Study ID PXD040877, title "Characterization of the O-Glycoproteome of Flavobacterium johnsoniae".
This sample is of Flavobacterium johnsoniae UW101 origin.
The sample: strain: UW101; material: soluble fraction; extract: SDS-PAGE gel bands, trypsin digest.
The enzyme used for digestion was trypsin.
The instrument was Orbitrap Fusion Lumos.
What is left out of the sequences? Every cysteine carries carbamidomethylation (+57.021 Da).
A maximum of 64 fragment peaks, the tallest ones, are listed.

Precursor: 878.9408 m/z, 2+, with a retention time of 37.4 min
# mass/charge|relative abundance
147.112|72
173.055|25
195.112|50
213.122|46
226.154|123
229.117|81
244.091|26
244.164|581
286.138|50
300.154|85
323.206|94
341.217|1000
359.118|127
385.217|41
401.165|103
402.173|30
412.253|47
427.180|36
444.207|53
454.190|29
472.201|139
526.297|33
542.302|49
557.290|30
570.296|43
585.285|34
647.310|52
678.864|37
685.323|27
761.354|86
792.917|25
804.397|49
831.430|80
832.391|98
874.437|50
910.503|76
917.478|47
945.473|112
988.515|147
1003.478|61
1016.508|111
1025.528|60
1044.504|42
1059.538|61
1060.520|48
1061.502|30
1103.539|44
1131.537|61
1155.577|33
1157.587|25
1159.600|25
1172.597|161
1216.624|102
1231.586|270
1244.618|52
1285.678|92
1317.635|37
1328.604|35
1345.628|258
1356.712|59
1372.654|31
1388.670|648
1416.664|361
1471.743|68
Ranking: {"GDIDAIFDRLDNAPPK": 0.99}
Mods: none
Molecular formula: C77H121N21O26
Protein match: Type III restriction enzyme, res subunit (Fjoh_2849, A5FG06)
Organism: Flavobacterium johnsoniae
Neutral mass: 1755.867 Da
Stretches of unproven order: G1-D2, L10-D11
Annotated peaks: 147.11 [y1], 244.16 [y2], 341.22 [y3], 412.25 [y4], 526.30 [y5], 910.50 [y8], 1025.53 [y9], 1172.60 [y10], 1285.68 [y11], 1356.71 [y12], 678.86 [y12 2+], 1471.74 [y13], 792.92 [y14 2+], 173.06 [b2], 286.14 [b3], 401.17 [b4], 472.20 [b5], 585.29 [b6], 1003.48 [b9], 1231.59 [b11], 1345.63 [b12], 1416.66 [b13], 226.15 [y2-H2O], 323.21 [y3-H2O], 1155.58 [y10-NH3], 454.19 [b5-H2O], 1328.60 [b12-NH3], 444.21 [a5], 557.29 [a6], 1317.64 [a12], 1388.67 [a13], 195.11 [internal-PP], 229.12 [internal-DI], 300.15 [internal-IDA], 385.22 [internal-DRL]